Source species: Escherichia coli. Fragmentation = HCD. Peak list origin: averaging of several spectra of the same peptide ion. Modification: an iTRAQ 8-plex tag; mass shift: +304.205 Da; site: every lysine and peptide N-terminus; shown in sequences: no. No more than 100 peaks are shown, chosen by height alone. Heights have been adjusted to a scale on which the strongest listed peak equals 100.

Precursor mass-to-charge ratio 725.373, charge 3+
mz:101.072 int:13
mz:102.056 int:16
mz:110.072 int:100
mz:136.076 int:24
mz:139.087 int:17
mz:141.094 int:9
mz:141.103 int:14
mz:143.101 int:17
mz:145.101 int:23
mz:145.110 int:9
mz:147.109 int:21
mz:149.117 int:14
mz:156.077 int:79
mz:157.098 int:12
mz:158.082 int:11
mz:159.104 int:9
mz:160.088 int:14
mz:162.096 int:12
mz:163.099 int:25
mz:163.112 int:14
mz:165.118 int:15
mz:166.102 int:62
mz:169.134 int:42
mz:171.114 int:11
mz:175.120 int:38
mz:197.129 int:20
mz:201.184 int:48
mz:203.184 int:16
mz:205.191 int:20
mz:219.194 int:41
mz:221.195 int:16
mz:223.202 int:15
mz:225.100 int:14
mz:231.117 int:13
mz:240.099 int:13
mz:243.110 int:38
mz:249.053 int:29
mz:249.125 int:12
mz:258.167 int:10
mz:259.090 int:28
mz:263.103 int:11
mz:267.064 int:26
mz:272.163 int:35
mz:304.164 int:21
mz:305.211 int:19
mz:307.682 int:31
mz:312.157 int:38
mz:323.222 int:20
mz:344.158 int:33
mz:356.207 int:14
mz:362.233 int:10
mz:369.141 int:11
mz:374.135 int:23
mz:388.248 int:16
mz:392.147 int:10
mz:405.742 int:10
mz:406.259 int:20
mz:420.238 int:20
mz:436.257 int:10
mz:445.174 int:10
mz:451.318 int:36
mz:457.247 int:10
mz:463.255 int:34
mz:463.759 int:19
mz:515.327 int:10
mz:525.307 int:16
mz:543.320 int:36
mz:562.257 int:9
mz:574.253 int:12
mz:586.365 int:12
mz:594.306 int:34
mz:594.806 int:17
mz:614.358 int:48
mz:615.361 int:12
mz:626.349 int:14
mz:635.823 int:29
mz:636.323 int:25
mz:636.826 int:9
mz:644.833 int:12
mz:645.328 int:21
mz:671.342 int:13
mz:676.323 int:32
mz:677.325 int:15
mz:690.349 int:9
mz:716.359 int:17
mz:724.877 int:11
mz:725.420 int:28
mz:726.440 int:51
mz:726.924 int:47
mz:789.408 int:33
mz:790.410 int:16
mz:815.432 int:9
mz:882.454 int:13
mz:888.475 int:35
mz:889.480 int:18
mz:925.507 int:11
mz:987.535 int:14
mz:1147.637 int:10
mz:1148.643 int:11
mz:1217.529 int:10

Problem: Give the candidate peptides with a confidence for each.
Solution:
1) THAPVDFDTAVASTITSH, probability 0.99

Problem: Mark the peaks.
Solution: imm. H = 110.07, y1 = 156.08, b3 = 614.36, internal PVD = 312.16, y2 = 243.11, b2 = 543.32, b2²⁺ = 272.16, b6²⁺ = 463.26, b8²⁺ = 594.31, y3 = 344.16, b3²⁺ = 307.68, b9-H2O²⁺ = 635.82, b9-H2O²⁺ iso1 = 636.32, y6 = 645.33, b1 = 406.26, cleaved tag = 305.21, b6²⁺ iso1 = 463.76, y7 = 716.36, b8²⁺ iso1 = 594.81, b2-H2O = 525.31, b4²⁺ = 356.21, y2-H2O = 225.10, y10 = 987.54, b10-H2O²⁺ = 671.34, b9²⁺ = 644.83, a3 = 586.37, b3 iso1 = 615.36, internal PVDFD = 574.25, b6 = 925.51, b5²⁺ = 405.74, a2 = 515.33, y4 = 457.25, y8 = 815.43, b9-H2O²⁺ iso2 = 636.83

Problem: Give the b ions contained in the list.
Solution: b1, b2, b3, b4, b5, b6, b8 and b9.